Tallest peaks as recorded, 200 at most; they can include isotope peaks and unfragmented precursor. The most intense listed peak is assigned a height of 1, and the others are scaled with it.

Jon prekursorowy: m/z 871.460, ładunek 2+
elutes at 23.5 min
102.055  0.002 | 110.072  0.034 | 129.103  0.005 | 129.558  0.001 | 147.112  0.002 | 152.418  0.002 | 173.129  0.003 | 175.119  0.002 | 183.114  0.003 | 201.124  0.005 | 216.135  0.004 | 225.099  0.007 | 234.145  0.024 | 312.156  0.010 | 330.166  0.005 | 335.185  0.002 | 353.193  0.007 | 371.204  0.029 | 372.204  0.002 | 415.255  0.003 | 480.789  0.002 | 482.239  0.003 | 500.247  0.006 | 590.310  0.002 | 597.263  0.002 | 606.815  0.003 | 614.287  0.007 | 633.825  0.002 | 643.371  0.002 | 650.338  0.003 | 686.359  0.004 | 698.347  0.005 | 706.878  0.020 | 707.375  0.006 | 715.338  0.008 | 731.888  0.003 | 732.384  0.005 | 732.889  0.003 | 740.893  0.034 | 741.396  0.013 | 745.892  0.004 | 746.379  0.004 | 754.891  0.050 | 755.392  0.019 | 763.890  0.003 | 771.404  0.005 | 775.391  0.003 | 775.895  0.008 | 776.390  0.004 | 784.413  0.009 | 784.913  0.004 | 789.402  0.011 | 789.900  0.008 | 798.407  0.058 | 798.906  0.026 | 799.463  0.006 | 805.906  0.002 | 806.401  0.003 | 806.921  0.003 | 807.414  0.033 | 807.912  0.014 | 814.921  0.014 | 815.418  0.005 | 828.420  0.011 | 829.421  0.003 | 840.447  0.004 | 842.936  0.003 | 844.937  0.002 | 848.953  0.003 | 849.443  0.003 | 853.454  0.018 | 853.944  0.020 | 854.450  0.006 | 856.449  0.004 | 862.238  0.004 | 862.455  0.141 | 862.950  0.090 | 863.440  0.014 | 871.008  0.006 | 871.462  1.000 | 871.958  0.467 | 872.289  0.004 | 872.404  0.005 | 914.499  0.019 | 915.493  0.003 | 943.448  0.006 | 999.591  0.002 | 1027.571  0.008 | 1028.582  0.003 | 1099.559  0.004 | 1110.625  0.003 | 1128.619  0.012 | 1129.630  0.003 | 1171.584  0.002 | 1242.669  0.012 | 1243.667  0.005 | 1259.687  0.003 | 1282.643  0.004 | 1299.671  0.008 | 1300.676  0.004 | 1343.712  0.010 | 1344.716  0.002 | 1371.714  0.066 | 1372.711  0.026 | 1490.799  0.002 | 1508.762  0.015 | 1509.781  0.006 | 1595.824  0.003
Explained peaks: 147.112 (y1), 234.145 (y2), 371.204 (y3), 500.247 (y4), 614.287 (y5), 715.338 (y6), 828.420 (y7), 943.448 (y8), 1099.559 (y9), 606.815 (y10^2+), 1299.671 (y11), 650.338 (y11^2+), 706.878 (y12^2+), 771.404 (y13^2+), 814.921 (y14^2+), 201.124 (b2), 330.166 (b3), 643.371 (b6), 799.463 (b7), 914.499 (b8), 1027.571 (b9), 1128.619 (b10), 1242.669 (b11), 1371.714 (b12), 686.359 (b12^2+), 1508.762 (b13), 754.891 (b13^2+), 1595.824 (b14), 798.407 (b14^2+), 129.103 (y1-H2O), 216.135 (y2-H2O), 353.193 (y3-H2O), 482.239 (y4-H2O), 597.263 (y5-NH3), 1282.643 (y11-NH3), 805.906 (y14-H2O^2+), 806.401 (y14-NH3^2+), 183.114 (b2-H2O), 312.156 (b3-H2O), 1110.625 (b10-H2O), 745.892 (b13-H2O^2+), 746.379 (b13-NH3^2+), 789.402 (b14-H2O^2+), 173.129 (a2), 1343.712 (a12), 862.455 (precursor-H2O^2+), 871.462 (precursor^2+), 225.099 (internal HS), 102.055 (E immonium), 110.072 (H immonium), 707.375 (y12^2+ isotope), 755.392 (b13^2+ isotope), 789.900 (b14-H2O^2+ isotope), 798.906 (b14^2+ isotope), 815.418 (y14^2+ isotope), 829.421 (y7 isotope), 862.950 (precursor-H2O^2+ isotope), 871.958 (precursor^2+ isotope), 1028.582 (b9 isotope), 1129.630 (b10 isotope), 1243.667 (b11 isotope), 1300.676 (y11 isotope), 1344.716 (a12 isotope), 1372.711 (b12 isotope)
Best match: ISEISLRDLTNEHSK
Estimated confidence: near certain
Modified residues: none; Elemental formula: C73H124N22O27; Monoisotopic mass: 1740.9006 Da; Matched intensity: 89%; Bond coverage: 14 of 14; Species: Methanococcus maripaludis; Precursor neutral mass: 1740.905 Da; Order not fixed by the main ion series: none

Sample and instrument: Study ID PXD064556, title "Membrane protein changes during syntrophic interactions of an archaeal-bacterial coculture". Species in the dataset: Nitratidesulfovibrio vulgaris str. Hildenborough and Methanococcus maripaludis S2. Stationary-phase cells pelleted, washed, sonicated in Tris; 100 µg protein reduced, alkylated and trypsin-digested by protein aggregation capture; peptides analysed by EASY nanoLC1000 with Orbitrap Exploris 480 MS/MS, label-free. Conditions of this sample: treatment: monoculture; material: whole cells; medium: CCMA medium, anaerobic, 37 °C; time: stationary phase. Cleaved with trypsin. The instrument was Orbitrap Exploris 480, and the fragmentation method was HCD.